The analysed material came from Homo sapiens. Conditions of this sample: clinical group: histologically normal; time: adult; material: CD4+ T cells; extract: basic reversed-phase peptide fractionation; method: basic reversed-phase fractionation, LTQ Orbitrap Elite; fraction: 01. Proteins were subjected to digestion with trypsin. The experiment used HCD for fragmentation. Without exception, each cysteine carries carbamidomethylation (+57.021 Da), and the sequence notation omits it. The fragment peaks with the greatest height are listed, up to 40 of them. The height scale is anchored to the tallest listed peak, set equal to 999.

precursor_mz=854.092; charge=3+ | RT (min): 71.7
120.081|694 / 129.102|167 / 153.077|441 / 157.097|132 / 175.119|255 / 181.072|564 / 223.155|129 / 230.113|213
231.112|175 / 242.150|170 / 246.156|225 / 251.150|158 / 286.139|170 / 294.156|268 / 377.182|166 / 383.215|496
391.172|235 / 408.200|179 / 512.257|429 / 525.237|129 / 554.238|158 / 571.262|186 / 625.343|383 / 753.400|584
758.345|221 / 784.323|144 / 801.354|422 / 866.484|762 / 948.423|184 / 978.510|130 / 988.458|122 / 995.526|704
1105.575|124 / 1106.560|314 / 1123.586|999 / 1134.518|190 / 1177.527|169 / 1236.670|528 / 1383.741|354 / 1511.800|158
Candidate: [+43.0058]-HLNYTEFTQFLQELQLEHAR
Conf.: 99%
PTMs: carbamylation on the N-terminus
Matched intensity: 87%
Cleavages seen: 18 of 19
Order not fixed by the main ion series: T5-E6
Annotation: 120.081 imm. F, 153.077 a(1), 175.119 y(1), 181.072 b(1), 230.113 internal-TQ, 242.150 internal-LQ, 246.156 y(2), 294.156 b(2), 377.182 internal-FTQ, 383.215 y(3), 391.172 b(3)-NH3, 408.200 b(3), 512.257 y(4), 525.237 b(8)²⁺, 554.238 b(4)-NH3, 571.262 b(4), 625.343 y(5), 753.400 y(6), 784.323 b(6)-NH3, 801.354 b(6), 866.484 y(7), 948.423 b(7), 995.526 y(8), 1105.575 y(9)-H2O, 1106.560 y(9)-NH3, 1123.586 y(9), 1177.527 b(9), 1236.670 y(10), 1383.741 y(11), 1511.800 y(12)